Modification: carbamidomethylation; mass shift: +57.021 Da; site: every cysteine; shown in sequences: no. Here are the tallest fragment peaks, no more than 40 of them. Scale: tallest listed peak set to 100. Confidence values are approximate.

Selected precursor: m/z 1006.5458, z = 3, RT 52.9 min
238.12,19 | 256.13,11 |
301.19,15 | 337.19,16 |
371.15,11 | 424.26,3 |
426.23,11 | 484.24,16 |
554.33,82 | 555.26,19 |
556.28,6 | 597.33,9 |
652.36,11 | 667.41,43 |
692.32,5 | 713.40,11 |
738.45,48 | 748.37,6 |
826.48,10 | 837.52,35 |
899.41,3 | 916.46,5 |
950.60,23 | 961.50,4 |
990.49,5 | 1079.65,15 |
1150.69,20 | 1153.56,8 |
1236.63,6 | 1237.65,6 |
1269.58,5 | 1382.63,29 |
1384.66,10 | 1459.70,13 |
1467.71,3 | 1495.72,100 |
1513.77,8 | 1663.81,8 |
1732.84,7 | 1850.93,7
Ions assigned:
- internal-PAS-H2O, 238.12
- internal-PAS, 256.13
- y3, 301.19
- b4-NH3, 371.15
- internal-PASVA, 426.23
- b5-NH3, 484.24
- y6, 554.33
- b6-NH3, 597.33
- y7, 667.41
- y8, 738.45
- b14-NH3^2+, 748.37
- y9, 837.52
- y10, 950.60
- b9-NH3, 990.49
- y11, 1079.65
- y12, 1150.69
- b10-NH3, 1153.56
- b13-NH3, 1382.63
- b14-NH3, 1495.72
- b16-NH3, 1663.81
Leading candidate: QTSAILQQHYGGDIPASVAELVALPGVGPK isolated at M+1
Conf.: 0.85
Next best: none found
Chemical formula: C135H218N36O42
Calculated mass: 3015.6029 Da
Share of listed intensity explained: 76%
Backbone bonds with an ion: 8 of 29
From protein: Endonuclease III-like protein 1 (NTHL1, P78549)
Protein positions: 183-212
Taxon: Homo sapiens
Measured neutral mass: 3016.616 Da (M+1 peak)
Order taken from the database: Q1-V18, P25-V27, G28-K30

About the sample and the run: Sample source (organism): Homo sapiens. Conditions of this sample: run type: fraction series; strain: Hep3B; material: cells; health: hepatocellular carcinoma; method: Q Exactive, data-dependent LC-MS/MS; fraction: fraction 15. Fragment ions were generated by HCD.